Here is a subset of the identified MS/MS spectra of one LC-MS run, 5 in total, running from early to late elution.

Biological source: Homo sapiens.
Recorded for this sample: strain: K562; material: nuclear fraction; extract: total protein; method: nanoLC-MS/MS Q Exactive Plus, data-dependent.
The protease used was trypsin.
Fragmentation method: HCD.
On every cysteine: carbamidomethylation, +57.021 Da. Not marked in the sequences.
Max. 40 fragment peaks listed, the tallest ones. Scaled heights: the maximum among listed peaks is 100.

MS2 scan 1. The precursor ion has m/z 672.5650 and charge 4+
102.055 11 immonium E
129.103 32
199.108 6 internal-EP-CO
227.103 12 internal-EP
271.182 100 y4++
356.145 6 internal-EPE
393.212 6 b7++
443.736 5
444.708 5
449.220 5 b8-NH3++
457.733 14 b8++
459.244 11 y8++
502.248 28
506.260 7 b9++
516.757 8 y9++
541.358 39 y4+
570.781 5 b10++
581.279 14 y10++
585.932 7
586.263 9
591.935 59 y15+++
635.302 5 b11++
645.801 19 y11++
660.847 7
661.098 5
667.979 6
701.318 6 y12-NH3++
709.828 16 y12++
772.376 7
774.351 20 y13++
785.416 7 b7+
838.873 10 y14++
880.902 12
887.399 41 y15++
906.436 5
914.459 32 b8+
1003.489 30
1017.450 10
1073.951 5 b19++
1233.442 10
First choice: KAKEQEAEPEEQEEDSSSDPRLR (probable, 90%)
Matched intensity: 72%
Protein's organism: Homo sapiens
Neutral mass: 2686.231 Da
Residues whose order the peaks leave open: K1-A7, S16-D19, P20-R23

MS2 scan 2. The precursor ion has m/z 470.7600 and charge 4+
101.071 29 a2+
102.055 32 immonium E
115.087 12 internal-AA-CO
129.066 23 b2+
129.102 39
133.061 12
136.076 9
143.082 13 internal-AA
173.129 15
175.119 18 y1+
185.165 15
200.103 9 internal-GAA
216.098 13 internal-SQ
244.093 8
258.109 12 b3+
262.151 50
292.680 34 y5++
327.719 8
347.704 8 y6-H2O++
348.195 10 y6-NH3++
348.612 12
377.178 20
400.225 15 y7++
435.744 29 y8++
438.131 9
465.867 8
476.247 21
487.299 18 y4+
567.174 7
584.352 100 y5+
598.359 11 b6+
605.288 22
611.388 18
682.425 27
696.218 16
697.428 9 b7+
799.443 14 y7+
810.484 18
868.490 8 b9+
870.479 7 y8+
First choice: AGELKVVNGAAASQPPSKR (probable, 90%)
Matched intensity: 56%
Protein's organism: Homo sapiens
Neutral mass: 1879.011 Da
Residues whose order the peaks leave open: A1-G2, L4-V6, N8-G9, S13-Q14, P16-K18

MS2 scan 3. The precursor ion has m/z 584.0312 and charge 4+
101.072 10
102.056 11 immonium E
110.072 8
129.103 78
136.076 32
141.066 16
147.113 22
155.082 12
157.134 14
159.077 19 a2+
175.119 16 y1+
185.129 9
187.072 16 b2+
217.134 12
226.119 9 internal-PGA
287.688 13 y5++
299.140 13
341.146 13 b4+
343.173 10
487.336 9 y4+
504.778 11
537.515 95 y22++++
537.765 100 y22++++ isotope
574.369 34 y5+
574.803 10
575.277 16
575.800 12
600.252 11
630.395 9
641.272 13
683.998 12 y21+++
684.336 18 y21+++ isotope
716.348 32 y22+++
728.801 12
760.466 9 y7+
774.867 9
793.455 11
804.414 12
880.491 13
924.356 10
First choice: ADPGADGEASRDDGATSSVSALKR (probable, 90%)
Matched intensity: 51%
Protein's organism: Homo sapiens
Neutral mass: 2332.096 Da
Residues whose order the peaks leave open: A1-D2, A5-S17, S18-V19, A21-K23

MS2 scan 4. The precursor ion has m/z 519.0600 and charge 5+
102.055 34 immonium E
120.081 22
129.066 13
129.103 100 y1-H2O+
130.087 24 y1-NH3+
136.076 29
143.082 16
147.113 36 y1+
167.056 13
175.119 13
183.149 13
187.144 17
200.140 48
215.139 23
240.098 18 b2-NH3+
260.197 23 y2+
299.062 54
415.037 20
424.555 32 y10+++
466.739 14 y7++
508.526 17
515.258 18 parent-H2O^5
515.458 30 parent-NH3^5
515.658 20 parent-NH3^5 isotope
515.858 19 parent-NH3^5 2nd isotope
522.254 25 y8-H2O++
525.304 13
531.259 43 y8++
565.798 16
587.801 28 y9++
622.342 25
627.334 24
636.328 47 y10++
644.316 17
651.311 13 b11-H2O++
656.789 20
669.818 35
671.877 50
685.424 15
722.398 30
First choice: QQQEKEMKTTSPLEEEEREIK at M+1 (probable, 90%)
Matched intensity: 49%
Protein's organism: Homo sapiens
Neutral mass: 2590.264 Da (M+1 peak)
Residues whose order the peaks leave open: Q1-S11, E15-E19

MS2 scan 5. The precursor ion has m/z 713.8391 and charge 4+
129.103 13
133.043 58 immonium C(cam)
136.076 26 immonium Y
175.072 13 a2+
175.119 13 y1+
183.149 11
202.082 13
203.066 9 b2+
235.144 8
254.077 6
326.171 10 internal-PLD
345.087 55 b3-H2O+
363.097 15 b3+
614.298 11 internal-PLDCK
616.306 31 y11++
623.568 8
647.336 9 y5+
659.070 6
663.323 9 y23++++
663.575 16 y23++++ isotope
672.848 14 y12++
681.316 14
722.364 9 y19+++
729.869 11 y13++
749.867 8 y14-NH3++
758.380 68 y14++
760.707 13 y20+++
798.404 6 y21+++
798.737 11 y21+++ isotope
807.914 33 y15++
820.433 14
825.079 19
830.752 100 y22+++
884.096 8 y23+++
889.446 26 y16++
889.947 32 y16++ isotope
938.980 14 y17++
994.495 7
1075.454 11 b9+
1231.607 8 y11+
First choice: DSCPLDCKVYVGNLGNNGNKTELER (secure, 99%)
Matched intensity: 84%
Protein's organism: Homo sapiens
Neutral mass: 2851.327 Da
Residues whose order the peaks leave open: D1-S2, C7-K8, G15-K20, T21-E24